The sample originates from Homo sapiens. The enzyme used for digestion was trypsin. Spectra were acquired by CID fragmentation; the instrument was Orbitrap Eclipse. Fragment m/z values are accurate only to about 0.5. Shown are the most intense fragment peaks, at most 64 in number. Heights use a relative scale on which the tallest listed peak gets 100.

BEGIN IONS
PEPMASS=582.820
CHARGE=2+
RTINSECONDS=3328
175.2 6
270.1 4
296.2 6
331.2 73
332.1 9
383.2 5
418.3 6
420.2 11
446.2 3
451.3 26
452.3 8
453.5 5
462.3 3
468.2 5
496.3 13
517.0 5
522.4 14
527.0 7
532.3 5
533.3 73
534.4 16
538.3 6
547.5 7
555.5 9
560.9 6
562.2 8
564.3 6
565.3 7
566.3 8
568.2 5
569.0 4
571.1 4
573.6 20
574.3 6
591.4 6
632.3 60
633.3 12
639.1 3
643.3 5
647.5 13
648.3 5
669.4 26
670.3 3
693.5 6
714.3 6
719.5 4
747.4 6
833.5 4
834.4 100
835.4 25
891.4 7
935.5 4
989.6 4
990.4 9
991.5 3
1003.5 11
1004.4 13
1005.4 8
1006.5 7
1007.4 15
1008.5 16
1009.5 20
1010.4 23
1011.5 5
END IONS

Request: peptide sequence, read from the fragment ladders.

The precursor at m/z 582.820, charge 2+, has a neutral mass of 1163.625 Da.

The y-ion series, read from the C-terminus, with a start of 19.018 (water plus a proton):
y1 175.2: +156.2 = R
y(n) 331.2: +156.0 = possibly R, or G + V
y(n) 446.2: +115.0 = D
y(n) 632.3: +186.1 = W
y(n) 747.4: +115.1 = D
Step from the final y ion to the whole peptide (MH+): 417.2 = L/I with the terminal +304.21

From a start of one proton (1.007), the b ions read from the N-terminal end:
b1 418.3: +417.3 = L/I with the terminal +304.21
b2 533.3: +115.0 = D
b3 719.5: +186.2 = W
b4 834.4: +114.9 = D
b5 891.4: +57.0 = G
b6 990.4: +99.0 = V
The last b ion falls 156.2 short of MH+ minus water, which corresponds to R

Result: [TMTpro]-LDWDGVR, 1163.626 Da (calculated). The steps do not tell L from I, so the letters chosen there are not shown by the ladders.

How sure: near certain, 99%
Fragment matches:
m/z 175.2: y1
m/z 331.2: y3
m/z 446.2: y4
m/z 632.3: y5
m/z 747.4: y6
m/z 418.3: b1
m/z 533.3: b2
m/z 719.5: b3
m/z 834.4: b4
m/z 891.4: b5
m/z 990.4: b6
m/z 573.6: precursor-H2O²⁺
m/z 534.4: b2 iso1
m/z 633.3: y5 iso1
m/z 835.4: b4 iso1
m/z 991.5: b6 iso1